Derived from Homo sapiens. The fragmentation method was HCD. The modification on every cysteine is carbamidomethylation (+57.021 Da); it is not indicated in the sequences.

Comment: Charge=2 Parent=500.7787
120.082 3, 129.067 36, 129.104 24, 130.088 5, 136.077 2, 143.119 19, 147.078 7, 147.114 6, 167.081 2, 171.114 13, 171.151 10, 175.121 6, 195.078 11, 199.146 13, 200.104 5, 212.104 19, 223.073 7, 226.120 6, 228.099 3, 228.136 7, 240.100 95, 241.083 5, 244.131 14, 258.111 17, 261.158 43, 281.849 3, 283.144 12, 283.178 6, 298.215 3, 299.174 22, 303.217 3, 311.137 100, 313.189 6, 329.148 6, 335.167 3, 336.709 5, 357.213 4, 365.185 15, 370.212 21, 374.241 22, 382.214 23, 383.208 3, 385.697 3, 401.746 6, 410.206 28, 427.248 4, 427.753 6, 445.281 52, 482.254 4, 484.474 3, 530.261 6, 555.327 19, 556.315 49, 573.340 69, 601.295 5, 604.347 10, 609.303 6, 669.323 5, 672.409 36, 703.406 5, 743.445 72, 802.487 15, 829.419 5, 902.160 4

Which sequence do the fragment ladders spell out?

Precursor neutral mass is 999.543 Da (m/z 500.7787, charge state 2+).

We read the y series from the C-terminus, starting from water plus a proton (19.018):
y1 147.114: +128.096 = K
y2 261.158: +114.044 = N
y3 374.241: +113.083 = L/I
y4 445.281: +71.040 = A
y5 573.340: +128.059 = Q
y6 672.409: +99.069 = V
y7 743.445: +71.036 = A
Remaining mass between the last y ion and MH+: 257.11 = a gap that could be A + W, or E + Q

b series from the N-terminal end, starting value H+ (1.007):
b2 258.111: +257.104 = a gap that could be A + W, or E + Q
b3 329.148: +71.037 = A

Partial sequence: {257.104}AVQALNK. Each L may be isoleucine.

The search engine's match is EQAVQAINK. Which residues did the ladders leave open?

- EQ: calculated 257.101, observed 257.104
Its calculated mass is 999.535 Da, and the precursor gives 999.543.

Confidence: almost certain, 99%
Peak labels:
129.104 y1-H2O
130.088 y1-NH3
143.119 AV-CO internal
147.114 y1
171.114 AV internal
200.104 QA internal
228.136 VQ internal
240.100 b2-H2O
241.083 b2-NH3
244.131 y2-NH3
258.111 b2
261.158 y2
299.174 QAV internal
311.137 b3-H2O
313.189 QAI internal
329.148 b3
336.709 y6++
357.213 y3-NH3
370.212 AVQA internal
374.241 y3
410.206 b4-H2O
445.281 y4
556.315 y5-NH3
573.340 y5
609.303 b6-H2O
672.409 y6
743.445 y7